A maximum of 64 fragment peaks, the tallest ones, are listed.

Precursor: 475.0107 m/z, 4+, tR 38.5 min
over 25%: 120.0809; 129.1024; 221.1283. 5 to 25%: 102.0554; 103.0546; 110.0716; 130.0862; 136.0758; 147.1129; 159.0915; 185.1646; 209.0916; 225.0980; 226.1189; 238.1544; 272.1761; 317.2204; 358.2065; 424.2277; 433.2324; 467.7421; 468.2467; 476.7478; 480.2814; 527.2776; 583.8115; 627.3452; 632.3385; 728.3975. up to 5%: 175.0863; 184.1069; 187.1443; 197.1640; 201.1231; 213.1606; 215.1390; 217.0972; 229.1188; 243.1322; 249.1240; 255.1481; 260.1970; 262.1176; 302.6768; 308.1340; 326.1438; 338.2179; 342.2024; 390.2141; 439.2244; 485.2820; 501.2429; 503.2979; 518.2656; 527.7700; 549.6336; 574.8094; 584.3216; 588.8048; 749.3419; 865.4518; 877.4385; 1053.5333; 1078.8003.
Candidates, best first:
1. FNKLEVLTSHTFYGLK (high, 99%)
PTMs: none
Precursor mass error: -0.4 ppm
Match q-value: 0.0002
Assignments: 120.0809: imm F | 129.1024: y1-H2O | 221.1283: TF-CO internal | 147.1129: y1 | 130.0862: y1-NH3 | 110.0716: imm H | 728.3975: y6 | 424.2277: b11+++ | 527.2776: y9++ | 317.2204: y3 | 433.2324: y7++ | 476.7478: y8++ | 627.3452: y5 | 480.2814: y4 | 136.0758: imm Y | 632.3385: b5 | 185.1646: VL-CO internal | 468.2467: y8-H2O++ M+1 | 102.0554: imm E | 225.0980: SH internal | 583.8115: y10++ | 467.7421: y8-H2O++ | 342.2024: LEV internal | 260.1970: y2 | 243.1322: LE internal | 518.2656: y9-H2O++ | 215.1390: LT internal | 485.2820: b4-H2O | 201.1231: EV-CO internal | 865.4518: y7 | 574.8094: y10-H2O++ | 262.1176: b2 | 326.1438: TSH internal | 503.2979: b4 | 308.1340: TSH-H2O internal | 187.1443: LT-CO internal | 1053.5333: y9 | 249.1240: TF internal | 390.2141: b3 | 213.1606: VL internal | 229.1188: EV internal

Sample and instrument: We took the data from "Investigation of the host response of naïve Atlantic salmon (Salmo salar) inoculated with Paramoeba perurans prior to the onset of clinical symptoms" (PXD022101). Species sampled: Salmo salar. Conditions of this sample: material: blood serum. The enzyme used for digestion was trypsin. Setup: Q Exactive, HCD.